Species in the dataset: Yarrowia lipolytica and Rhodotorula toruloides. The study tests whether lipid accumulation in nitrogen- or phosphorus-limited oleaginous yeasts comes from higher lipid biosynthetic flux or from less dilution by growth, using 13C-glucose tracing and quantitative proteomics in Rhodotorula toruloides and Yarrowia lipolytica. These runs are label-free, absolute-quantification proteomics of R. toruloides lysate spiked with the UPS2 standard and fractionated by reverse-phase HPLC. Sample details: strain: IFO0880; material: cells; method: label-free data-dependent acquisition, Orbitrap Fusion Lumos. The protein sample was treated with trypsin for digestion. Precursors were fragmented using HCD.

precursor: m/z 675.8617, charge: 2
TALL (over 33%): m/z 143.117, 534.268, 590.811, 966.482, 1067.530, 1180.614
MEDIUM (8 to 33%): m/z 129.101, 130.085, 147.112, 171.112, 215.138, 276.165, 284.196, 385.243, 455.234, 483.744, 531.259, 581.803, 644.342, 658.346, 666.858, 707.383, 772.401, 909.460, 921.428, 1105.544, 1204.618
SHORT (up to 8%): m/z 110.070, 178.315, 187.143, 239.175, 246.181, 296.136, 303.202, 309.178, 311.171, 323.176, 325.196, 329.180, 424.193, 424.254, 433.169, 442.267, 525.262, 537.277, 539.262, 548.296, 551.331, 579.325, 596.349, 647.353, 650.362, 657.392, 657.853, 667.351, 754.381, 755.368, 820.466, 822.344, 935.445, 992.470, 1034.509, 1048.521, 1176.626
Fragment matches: 147.11: y1; 246.18: y2; 303.20: y3; 531.26: y4; 644.34: y5; 772.40: y6; 909.46: y7; 455.23: y7^2+; 966.48: y8; 483.74: y8^2+; 1067.53: y9; 534.27: y9^2+; 1180.61: y10; 590.81: y10^2+; 647.35: y11^2+; 171.11: b2; 284.20: b3; 385.24: b4; 442.27: b5; 579.33: b6; 707.38: b7; 820.47: b8; 1048.52: b9; 1105.54: b10; 1204.62: b11; 129.10: y1-H2O; 130.09: y1-NH3; 755.37: y6-NH3; 525.26: y9-H2O^2+; 581.80: y10-H2O^2+; 424.25: b5-H2O; 143.12: a2; 551.33: a6; 1176.63: a11; 666.86: precursor-H2O^2+; 667.35: precursor-NH3^2+; 187.14: int. LT-CO; 215.14: int. LT; 296.14: int. TGH; 424.19: int. TGHQ; 110.07: imm. H
Proposed peptide: GILTGHQIC(nem)GVK
Confidence: secure
Runners-up: nothing close
Modified residues: N-ethylmaleimide on C9
Molecular formula: C59H99N17O17S
Theoretical neutral mass: 1349.7126 Da
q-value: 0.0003
Observed mass: 1349.709 Da
Stretches of unproven order: none